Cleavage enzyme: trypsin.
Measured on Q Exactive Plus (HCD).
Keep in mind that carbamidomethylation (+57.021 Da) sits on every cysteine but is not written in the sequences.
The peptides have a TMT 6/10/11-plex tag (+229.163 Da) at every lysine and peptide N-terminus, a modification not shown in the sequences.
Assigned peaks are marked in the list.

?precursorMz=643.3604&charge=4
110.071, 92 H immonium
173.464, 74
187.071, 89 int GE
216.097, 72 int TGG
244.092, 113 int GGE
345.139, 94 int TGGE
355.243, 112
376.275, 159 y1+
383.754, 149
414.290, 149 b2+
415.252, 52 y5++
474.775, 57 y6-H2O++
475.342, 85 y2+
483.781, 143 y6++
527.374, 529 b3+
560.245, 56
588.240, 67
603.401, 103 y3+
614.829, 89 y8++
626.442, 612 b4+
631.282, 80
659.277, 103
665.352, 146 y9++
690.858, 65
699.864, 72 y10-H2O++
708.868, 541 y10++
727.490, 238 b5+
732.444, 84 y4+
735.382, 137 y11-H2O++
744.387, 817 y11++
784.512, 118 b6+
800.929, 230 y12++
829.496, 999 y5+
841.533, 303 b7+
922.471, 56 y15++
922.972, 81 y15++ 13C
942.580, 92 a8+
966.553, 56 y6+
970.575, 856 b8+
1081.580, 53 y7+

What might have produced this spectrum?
{"LALVTGGEIASTFDHPEQVK": "99%"}